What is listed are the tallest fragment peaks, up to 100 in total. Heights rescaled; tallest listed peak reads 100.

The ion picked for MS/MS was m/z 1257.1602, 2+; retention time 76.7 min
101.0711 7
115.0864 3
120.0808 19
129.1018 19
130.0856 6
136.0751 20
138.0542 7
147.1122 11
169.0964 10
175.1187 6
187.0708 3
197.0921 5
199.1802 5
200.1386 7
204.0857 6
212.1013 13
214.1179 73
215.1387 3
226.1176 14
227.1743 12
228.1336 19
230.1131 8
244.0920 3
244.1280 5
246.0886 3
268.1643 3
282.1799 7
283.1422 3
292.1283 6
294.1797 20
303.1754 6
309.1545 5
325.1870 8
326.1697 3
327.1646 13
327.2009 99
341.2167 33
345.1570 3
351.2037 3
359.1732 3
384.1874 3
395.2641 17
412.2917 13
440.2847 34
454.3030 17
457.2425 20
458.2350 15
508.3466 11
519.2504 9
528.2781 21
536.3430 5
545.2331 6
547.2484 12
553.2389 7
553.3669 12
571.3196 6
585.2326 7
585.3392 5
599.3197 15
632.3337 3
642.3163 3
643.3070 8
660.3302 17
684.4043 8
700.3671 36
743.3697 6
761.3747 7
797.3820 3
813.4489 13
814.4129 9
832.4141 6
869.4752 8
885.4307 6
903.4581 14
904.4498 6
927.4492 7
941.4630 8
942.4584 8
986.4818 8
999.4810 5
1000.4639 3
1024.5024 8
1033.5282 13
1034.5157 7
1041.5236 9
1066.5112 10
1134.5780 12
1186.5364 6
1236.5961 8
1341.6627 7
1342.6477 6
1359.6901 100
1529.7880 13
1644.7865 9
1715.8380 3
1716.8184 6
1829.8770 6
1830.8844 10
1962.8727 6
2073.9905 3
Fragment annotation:
* 147.1122 = y(1) +K
* 294.1797 = y(2) +F
* 457.2425 = y(3) +Y
* 528.2781 = y(4) +A
* 599.3197 = y(5) +A
* 700.3671 = y(6) +T
* 813.4489 = y(7) +I
* 1033.5282 = y(9) +GY
* 1134.5780 = y(10) +T
* 1359.6901 = y(12) +PQ
* 1529.7880 = y(14) +GL
* 1715.8380 = y(16) +AD
* 1829.8770 = y(17) +N
* 2073.9905 = y(19) +LM
* 214.1179 = b(2) +VN
* 327.2009 = b(3) +L
* 440.2847 = b(4) +I
* 553.3669 = b(5) +L
* 684.4043 = b(6) +M
* 869.4752 = b(8) +NA
* 1041.5236 = b(10) +DG
* 129.1018 = y(1)-H2O
* 130.0856 = y(1)-NH3
* 1341.6627 = y(12)-H2O
* 1342.6477 = y(12)-NH3
* 197.0921 = b(2)-NH3
* 536.3430 = b(5)-NH3
* 1024.5024 = b(10)-NH3
* 412.2917 = a(4)
* 187.0708 = internal AD
* 199.1802 = internal LI-CO
* 200.1386 = internal NL-CO
* 212.1013 = internal QT-H2O
* 215.1387 = internal IT
* 226.1176 = internal PQ
* 227.1743 = internal LI
* 228.1336 = internal NL
* 230.1131 = internal QT
* 244.0920 = internal ADG
* 244.1280 = internal TAA
* 246.0886 = internal MN
* 268.1643 = internal GLP
* 309.1545 = internal PQT-H2O
* 327.1646 = internal PQT
* 341.2167 = internal NLI
* 359.1732 = internal LMN
* 384.1874 = internal PQTG
* 454.3030 = internal NLIL
* 547.2484 = internal PQTGY
* 660.3302 = internal PQTGYI
* 101.0711 = immonium Q
* 120.0808 = immonium F
* 136.0751 = immonium Y
* 1830.8844 = y(17) M+1
Plausible peptides:
1. VNLILMNADGLPQTGYITAAYFK, 0.99
PTMs: none
Calculated mass: 2512.3036 Da
Error: +0.9 ppm
Share of listed intensity explained: 73%
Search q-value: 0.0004

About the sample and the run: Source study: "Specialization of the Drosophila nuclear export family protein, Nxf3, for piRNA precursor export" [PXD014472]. In terms of species, the sample is from Drosophila melanogaster. The sample: strain: w1118; material: ovary; genotype: wild type (control); time: 3-5 days old; treatment: Nxf3 immunoprecipitation; extract: anti-Nxf3 immunoprecipitate, on-bead trypsin digest. Proteolytic enzyme: trypsin. Acquisition details: instrument Q Exactive HF, fragmentation HCD.